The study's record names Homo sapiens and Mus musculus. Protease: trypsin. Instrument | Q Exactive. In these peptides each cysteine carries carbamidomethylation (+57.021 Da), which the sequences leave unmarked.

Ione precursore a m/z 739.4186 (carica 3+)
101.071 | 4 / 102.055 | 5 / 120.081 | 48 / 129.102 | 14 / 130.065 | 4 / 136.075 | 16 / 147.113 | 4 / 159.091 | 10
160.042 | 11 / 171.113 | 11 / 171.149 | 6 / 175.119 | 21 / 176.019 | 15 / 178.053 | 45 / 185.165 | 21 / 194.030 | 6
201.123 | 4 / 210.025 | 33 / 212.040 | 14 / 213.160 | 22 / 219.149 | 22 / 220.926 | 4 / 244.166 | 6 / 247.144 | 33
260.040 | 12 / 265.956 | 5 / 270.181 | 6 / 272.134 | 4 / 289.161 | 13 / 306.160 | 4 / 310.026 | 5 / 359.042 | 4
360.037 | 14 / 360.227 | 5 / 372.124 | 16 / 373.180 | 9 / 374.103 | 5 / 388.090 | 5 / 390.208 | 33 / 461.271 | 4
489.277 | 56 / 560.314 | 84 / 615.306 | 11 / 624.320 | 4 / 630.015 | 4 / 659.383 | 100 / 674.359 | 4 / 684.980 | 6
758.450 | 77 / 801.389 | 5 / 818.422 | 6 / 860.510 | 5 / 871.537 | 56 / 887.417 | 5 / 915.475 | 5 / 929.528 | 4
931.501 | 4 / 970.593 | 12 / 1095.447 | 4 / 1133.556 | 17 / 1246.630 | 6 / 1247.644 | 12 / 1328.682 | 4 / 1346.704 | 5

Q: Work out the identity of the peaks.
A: y1 (175.119) | y2 (289.161) | y3 (390.208) | y4 (489.277) | y5 (560.314) | y6 (659.383) | y7 (758.450) | y8 (871.537) | y9 (970.593) | b2 (247.144) | b3 (360.227) | b4 (461.271) | b7 (818.422) | b8 (931.501) | b10 (1133.556) | y2-NH3 (272.134) | y3-NH3 (373.180) | b6-NH3 (615.306) | b7-NH3 (801.389) | b12-NH3 (1328.682) | a2 (219.149) | internal VA (171.113) | internal LV-CO (185.165) | internal LS (201.123) | internal LV (213.160) | internal VVA (270.181) | immonium F (120.081) | immonium W (159.091)

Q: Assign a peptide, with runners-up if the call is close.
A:
1. VFITNGWLSDLVIVVAVTNR - 99%

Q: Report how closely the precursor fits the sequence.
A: The expected m/z is 739.4194, making the error -1.1 ppm.

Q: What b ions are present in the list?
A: b2, b3, b4, b7, b8 and b10.

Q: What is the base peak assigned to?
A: The ion at m/z 659.383 is y6, corresponding to the last 6 residues (VAVTNR), charge 1+.